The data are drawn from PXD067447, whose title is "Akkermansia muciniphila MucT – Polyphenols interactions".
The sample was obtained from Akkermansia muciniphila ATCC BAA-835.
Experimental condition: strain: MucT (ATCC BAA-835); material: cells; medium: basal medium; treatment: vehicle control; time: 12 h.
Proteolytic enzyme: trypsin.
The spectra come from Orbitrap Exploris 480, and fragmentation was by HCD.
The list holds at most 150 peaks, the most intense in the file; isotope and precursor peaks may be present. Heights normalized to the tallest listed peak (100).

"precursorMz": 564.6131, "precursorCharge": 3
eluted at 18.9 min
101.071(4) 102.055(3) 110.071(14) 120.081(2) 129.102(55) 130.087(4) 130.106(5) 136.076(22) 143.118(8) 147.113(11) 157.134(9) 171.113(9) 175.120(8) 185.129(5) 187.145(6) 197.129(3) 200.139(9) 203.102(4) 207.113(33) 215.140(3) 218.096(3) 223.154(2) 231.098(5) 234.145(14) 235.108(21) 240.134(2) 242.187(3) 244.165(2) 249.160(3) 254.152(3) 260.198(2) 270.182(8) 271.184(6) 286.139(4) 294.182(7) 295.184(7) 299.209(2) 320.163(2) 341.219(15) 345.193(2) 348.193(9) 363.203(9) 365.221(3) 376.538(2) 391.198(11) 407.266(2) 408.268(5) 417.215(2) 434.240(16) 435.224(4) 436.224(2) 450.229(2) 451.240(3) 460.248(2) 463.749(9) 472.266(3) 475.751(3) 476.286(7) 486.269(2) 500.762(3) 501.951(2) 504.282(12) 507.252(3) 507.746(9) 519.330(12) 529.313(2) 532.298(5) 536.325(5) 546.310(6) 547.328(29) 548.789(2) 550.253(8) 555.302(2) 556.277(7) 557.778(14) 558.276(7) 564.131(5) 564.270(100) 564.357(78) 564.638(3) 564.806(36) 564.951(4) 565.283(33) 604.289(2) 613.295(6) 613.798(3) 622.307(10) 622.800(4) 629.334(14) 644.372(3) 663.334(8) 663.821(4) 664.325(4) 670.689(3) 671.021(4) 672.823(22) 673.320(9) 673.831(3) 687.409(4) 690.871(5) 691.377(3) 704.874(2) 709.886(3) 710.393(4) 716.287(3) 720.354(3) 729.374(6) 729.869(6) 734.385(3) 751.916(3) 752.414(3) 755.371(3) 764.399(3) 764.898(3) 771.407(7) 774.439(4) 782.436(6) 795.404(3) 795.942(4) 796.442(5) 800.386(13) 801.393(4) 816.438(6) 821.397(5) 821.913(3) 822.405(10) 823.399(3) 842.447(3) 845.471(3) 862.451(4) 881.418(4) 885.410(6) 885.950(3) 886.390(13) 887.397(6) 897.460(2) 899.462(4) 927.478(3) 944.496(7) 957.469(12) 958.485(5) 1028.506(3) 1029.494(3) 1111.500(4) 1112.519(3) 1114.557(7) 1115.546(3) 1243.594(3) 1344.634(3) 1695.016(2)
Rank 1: AYITEGGTVHLSNDSK
Certainty: near certain
Elemental formula: C72H114N20O27
Monoisotopic mass: 1690.8162 Da
Precursor mass error: +0.7 ppm
Intensity explained: 30%
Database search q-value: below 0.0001
Protein: Signal peptidase I (Amuc_1465, B2UL14)
Location: 364-379
Species: Akkermansia muciniphila
Precursor neutral mass: 1690.817 Da
Order not shown by the fragments: A1-Y2, S12-D14
Fragment ions: imm E 102.055, imm H 110.071, y(1)-H2O 129.102, y(1)-NH3 130.087, y(1)-H2O isotope 130.106, imm Y 136.076, y(1) 147.113, a(2) 207.113, y(2) 234.145, b(2) 235.108, b(3) 348.193, y(8)++ 450.229, y(9)++ 500.762, y(5) 550.253, y(11)++ 557.778, y(11)++ isotope 558.276, y(12)-H2O++ 613.295, y(12)-H2O++ isotope 613.798, y(12)++ 622.307, y(6) 663.334, b(13)-NH3++ 663.821, b(13)-NH3++ isotope 664.325, y(13)++ 672.823, y(13)++ isotope 673.320, y(14)-H2O++ 720.354, y(14)++ 729.374, y(14)++ isotope 729.869, y(7) 800.386, y(7) isotope 801.393, y(8) 899.462, b(10) 1029.494, y(11) 1114.557, y(12) 1243.594, y(13) 1344.634